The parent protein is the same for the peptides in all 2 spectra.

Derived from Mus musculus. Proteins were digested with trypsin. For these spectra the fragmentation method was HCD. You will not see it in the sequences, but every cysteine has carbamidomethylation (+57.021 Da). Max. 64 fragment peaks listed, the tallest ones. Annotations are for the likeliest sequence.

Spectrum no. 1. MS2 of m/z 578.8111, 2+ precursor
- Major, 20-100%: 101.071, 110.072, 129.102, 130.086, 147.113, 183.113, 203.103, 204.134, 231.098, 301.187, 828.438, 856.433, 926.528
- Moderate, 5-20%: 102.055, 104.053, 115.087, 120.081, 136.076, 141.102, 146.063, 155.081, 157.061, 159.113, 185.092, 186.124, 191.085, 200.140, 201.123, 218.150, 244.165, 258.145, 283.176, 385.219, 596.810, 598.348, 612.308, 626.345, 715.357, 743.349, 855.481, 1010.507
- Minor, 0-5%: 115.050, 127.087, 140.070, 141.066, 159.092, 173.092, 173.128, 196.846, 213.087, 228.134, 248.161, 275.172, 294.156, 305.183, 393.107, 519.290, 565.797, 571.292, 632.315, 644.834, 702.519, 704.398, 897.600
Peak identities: 147.11 is y1 +K, 204.13 is y2 +G, 301.19 is y3 +P, 855.48 is y8, 926.53 is y9 +A, 231.10 is b2 +TE, 612.31 is b6, 743.35 is b7 +M, 856.43 is b8 +I, 1010.51 is b10 +PG, 129.10 is y1-H2O, 130.09 is y1-NH3, 186.12 is y2-H2O, 283.18 is y3-H2O, 213.09 is b2-H2O, 203.10 is a2, 715.36 is a7, 828.44 is a8, 127.09 is internal GP-CO, 155.08 is internal GP, 102.06 is E immonium, 104.05 is M immonium
Rank 1: TEAGPRMIPGK
Probability: 99%
Next best: n/a

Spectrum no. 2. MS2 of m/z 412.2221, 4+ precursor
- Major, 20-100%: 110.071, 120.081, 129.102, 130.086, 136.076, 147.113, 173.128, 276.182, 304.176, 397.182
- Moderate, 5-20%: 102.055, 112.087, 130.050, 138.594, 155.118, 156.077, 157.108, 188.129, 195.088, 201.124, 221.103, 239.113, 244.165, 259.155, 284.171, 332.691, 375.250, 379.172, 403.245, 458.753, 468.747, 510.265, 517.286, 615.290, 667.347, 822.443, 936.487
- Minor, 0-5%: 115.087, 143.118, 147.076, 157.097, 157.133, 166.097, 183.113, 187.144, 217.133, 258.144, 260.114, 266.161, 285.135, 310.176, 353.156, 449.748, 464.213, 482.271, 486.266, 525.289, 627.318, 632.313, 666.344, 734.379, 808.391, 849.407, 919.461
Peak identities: 147.11 is y1 +K, 310.18 is y2 +Y, 822.44 is y6, 936.49 is y7 +N, 468.75 is y7^2, 525.29 is y8^2 +L, 239.11 is b2 +HT, 397.18 is b4 +TG, 510.27 is b5 +L, 129.10 is y1-H2O, 130.09 is y1-NH3, 147.08 is y2-NH3^2, 919.46 is y7-NH3, 221.10 is b2-H2O, 379.17 is b4-H2O, 482.27 is a5, 258.14 is internal GLS, 102.06 is E immonium, 110.07 is H immonium, 112.09 is R-NH3 immonium, 136.08 is Y immonium
Rank 1: HTTGLSLNNERLYK
Probability: 99%
Next best: n/a

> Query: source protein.
Microsomal triglyceride transfer protein large subunit (Mttp, O08601).

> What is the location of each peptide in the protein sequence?
HTTGLSLNNERLYK (22-35), TEAGPRMIPGK (261-271).

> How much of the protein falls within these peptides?
25 of 894 residues covered (3%).